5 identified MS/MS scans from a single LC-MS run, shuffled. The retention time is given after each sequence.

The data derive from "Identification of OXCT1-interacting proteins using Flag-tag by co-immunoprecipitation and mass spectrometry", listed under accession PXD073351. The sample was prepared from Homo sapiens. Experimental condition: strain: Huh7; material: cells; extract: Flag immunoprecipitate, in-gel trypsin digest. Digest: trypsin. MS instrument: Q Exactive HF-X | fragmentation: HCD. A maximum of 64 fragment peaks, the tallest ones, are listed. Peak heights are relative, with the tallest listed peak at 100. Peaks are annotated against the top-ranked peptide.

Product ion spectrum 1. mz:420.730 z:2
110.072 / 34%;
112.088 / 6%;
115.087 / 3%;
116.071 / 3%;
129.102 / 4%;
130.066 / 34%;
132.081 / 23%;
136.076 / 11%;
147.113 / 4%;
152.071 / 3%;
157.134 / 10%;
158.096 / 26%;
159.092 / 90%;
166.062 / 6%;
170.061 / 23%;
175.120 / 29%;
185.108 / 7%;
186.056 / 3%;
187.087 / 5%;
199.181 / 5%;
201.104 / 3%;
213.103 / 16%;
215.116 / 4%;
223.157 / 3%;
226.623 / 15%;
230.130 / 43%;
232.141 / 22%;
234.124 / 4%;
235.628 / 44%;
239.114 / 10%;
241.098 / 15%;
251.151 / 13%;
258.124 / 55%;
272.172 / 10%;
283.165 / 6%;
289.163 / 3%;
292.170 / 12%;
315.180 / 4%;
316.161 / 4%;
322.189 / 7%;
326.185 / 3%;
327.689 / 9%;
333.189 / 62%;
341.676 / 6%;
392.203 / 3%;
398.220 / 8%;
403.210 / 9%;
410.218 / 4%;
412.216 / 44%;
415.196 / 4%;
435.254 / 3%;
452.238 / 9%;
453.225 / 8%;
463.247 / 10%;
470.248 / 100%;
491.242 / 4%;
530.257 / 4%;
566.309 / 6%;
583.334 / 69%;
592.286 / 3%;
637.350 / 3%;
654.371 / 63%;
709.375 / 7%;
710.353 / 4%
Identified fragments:
- 175.120: y1 +R
- 232.141: y2 +G
- 333.189: y3 +T
- 470.248: y4 +H
- 235.628: y4++
- 583.334: y5 +I
- 292.170: y5++
- 654.371: y6 +A
- 327.689: y6++
- 258.124: b2 +WA
- 215.116: y2-NH3
- 315.180: y3-H2O
- 316.161: y3-NH3
- 452.238: y4-H2O
- 453.225: y4-NH3
- 226.623: y4-H2O++
- 566.309: y5-NH3
- 283.165: y5-H2O++
- 637.350: y6-NH3
- 230.130: a2
- 412.216: parent-NH3++
- 223.157: IH-CO internal
- 239.114: HT internal
- 251.151: IH internal
- 322.189: AIH internal
- 110.072: imm H
- 112.088: imm R-NH3
- 159.092: imm W
ID: WAIHTGR
Confidence in the match: 0.99
Other contenders: none
RT (min): 18.4

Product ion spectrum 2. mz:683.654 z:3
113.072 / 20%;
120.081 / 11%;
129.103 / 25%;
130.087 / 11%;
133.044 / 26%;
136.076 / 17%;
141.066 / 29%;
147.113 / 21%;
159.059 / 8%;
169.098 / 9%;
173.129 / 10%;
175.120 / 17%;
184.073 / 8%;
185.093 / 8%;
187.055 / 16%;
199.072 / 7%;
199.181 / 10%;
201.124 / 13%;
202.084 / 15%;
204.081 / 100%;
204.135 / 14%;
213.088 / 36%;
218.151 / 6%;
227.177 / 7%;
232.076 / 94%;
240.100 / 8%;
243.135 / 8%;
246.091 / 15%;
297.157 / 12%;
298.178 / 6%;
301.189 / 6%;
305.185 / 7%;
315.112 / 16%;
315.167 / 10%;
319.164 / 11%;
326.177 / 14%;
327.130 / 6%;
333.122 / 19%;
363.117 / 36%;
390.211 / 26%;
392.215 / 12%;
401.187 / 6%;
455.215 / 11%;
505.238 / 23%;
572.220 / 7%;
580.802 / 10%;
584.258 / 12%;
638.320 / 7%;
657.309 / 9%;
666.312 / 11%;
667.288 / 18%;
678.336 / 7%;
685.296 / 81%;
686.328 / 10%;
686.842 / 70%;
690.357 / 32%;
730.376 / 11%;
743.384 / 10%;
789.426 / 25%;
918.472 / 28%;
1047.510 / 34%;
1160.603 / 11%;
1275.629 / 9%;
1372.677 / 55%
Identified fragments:
- 175.120: y1 +R
- 390.211: y3 +QS
- 505.238: y4 +D
- 690.357: y5 +K[Carbamidomethyl]
- 789.426: y6 +V
- 918.472: y7 +E
- 1047.510: y8 +E
- 1160.603: y9 +I
- 580.802: y9++
- 1275.629: y10 +D
- 638.320: y10++
- 1372.677: y11 +P
- 686.842: y11++
- 743.384: y12++ +L
- 232.076: b2 +C[Carbamidomethyl]A
- 363.117: b3 +M
- 133.044: a1
- 204.081: a2
- 173.129: SL-CO internal
- 184.073: NS-H2O internal
- 185.093: PD-CO internal
- 201.124: SL internal
- 202.084: NS internal
- 213.088: PD internal
- 243.135: IE internal
- 246.091: MN internal
- 297.157: NSL-H2O internal
- 298.178: SLP internal
- 315.112: MNS-H2O internal
- 315.167: NSL internal
- 333.122: MNS internal
- 455.215: PDIE internal
- 584.258: PDIEE internal
ID: C[Carbamidomethyl]AMNSLPDIEEVK[Carbamidomethyl]DQSR
Confidence in the match: 0.90
Other contenders: none
RT (min): 36.2

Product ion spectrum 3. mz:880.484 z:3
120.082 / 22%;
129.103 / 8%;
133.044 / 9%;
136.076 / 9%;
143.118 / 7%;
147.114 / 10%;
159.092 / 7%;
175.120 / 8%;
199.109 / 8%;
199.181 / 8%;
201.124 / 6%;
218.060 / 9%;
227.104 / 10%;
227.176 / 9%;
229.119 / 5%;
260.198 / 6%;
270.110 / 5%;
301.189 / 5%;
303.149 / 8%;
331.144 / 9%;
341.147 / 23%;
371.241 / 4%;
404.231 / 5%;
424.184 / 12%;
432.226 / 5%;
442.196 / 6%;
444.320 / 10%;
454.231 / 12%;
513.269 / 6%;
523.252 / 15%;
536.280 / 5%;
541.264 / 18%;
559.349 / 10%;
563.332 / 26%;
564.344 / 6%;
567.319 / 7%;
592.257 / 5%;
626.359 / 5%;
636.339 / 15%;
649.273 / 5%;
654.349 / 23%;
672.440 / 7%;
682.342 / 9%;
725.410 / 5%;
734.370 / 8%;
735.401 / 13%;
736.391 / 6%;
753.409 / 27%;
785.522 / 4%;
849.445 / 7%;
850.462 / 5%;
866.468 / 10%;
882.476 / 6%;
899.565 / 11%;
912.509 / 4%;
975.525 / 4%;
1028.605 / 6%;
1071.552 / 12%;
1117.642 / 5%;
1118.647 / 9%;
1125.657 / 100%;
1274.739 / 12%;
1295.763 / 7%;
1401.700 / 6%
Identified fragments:
- 147.114: y1 +K
- 260.198: y2 +L
- 444.320: y4 +AL
- 559.349: y5 +D
- 785.522: y7 +LI
- 899.565: y8 +N
- 1028.605: y9 +E
- 1125.657: y10 +P
- 563.332: y10++
- 1295.763: y12 +GI
- 270.110: b3 +PDG
- 341.147: b4 +A
- 442.196: b5 +T
- 541.264: b6 +V
- 654.349: b7 +L
- 1071.552: b12
- 1401.700: b15 +LC[Carbamidomethyl]G
- 129.103: y1-H2O
- 424.184: b5-H2O
- 523.252: b6-H2O
- 636.339: b7-H2O
- 735.401: b8-H2O
- 849.445: b10-H2O
- 513.269: a6
- 626.359: a7
- 199.109: PE-CO internal
- 199.181: LI-CO internal
- 201.124: TV internal
- 218.060: C[Carbamidomethyl]G internal
- 227.104: PE internal
- 227.176: LI internal
- 229.119: ID internal
- 331.144: GLC[Carbamidomethyl] internal
- 454.231: IPEN internal
- 567.319: PENLI internal
- 682.342: PENLID internal
- 120.082: imm F
- 133.044: imm C(cam)
ID: PDGATVLVGGFGLC[Carbamidomethyl]GIPENLIDALLK
Confidence in the match: 0.99
Other contenders: none
RT (min): 57.6

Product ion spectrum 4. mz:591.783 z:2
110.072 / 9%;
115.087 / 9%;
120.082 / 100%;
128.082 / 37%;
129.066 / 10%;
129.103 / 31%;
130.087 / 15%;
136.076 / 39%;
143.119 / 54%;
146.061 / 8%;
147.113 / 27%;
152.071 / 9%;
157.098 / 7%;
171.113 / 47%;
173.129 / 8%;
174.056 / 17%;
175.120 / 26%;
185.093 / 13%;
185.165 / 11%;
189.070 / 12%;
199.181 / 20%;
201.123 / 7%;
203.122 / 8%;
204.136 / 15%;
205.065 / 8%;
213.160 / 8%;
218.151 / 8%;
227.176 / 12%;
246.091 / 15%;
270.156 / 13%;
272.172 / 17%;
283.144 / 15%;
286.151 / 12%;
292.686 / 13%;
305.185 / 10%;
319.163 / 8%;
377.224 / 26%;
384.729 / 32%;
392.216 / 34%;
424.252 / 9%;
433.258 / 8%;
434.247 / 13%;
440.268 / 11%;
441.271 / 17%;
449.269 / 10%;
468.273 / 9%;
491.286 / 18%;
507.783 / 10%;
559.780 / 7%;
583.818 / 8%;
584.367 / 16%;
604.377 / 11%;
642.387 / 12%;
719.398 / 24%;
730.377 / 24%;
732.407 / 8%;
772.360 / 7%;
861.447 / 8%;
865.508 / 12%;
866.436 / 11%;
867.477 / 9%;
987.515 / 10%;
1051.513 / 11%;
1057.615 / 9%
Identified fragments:
- 147.113: y1 +K
- 218.151: y2 +A
- 305.185: y3 +S
- 392.216: y4 +S
- 491.286: y5 +V
- 604.377: y6 +L
- 719.398: y7 +D
- 866.436: y8 +M[Oxidation]
- 1051.513: y11 +GGA
- 189.070: b2 +MG
- 246.091: b3 +G
- 129.103: y1-H2O
- 130.087: y1-NH3
- 201.123: y2-NH3
- 987.515: y11-CH4SO
- 559.780: parent-CH4SO++
ID: MGGAM[Oxidation]DLVSSAK
Confidence in the match: 0.99
Other contenders: none
RT (min): 32.8

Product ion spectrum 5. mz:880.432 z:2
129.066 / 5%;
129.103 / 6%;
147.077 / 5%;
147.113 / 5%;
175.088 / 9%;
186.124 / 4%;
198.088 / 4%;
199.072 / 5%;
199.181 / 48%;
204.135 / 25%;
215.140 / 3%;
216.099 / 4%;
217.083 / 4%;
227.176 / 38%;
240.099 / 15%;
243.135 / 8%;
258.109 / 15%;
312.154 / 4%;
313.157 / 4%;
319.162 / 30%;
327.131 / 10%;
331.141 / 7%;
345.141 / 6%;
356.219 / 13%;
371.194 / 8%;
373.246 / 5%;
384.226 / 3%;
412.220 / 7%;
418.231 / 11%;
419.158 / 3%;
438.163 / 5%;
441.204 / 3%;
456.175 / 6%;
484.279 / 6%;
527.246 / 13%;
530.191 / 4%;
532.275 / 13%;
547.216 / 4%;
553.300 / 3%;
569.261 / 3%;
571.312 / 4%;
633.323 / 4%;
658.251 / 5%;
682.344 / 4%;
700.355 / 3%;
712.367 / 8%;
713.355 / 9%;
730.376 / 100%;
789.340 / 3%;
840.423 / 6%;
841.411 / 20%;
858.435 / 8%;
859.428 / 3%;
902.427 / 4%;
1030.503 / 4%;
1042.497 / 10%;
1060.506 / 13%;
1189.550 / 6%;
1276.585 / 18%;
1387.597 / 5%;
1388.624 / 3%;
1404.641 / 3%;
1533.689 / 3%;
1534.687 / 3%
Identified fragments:
- 147.113: y1 +K
- 204.135: y2 +G
- 319.162: y3 +D
- 418.231: y4 +V
- 532.275: y5 +N
- 633.323: y6 +T
- 730.376: y7 +P
- 858.435: y8 +Q
- 1060.506: y9 +W[Oxidation]
- 1189.550: y10 +E
- 1276.585: y11 +S
- 1404.641: y12 +Q
- 1533.689: y13 +E
- 227.176: b2 +LL
- 356.219: b3 +E
- 484.279: b4 +Q
- 571.312: b5 +S
- 700.355: b6 +E
- 902.427: b7 +W[Oxidation]
- 129.103: y1-H2O
- 186.124: y2-H2O
- 712.367: y7-H2O
- 713.355: y7-NH3
- 840.423: y8-H2O
- 841.411: y8-NH3
- 1042.497: y9-H2O
- 553.300: b5-H2O
- 682.344: b6-H2O
- 199.181: a2
- 198.088: QS-H2O internal
- 199.072: SE-H2O internal
- 215.140: LE-CO internal
- 216.099: QS internal
- 217.083: SE internal
- 240.099: EQ-H2O internal
- 243.135: LE internal
- 258.109: EQ internal
- 327.131: EQS-H2O internal
- 331.141: W[Oxidation]Q internal
- 345.141: EQS internal
- 371.194: LEQ internal
- 412.220: PTNV internal
- 419.158: SEW[Oxidation] internal
- 527.246: PTNVD internal
- 547.216: QSEW[Oxidation] internal
- 1534.687: y13 isotope
ID: LLEQSEW[Oxidation]QPTNVDGK
Confidence in the match: 0.90
Other contenders: none
RT (min): 35.8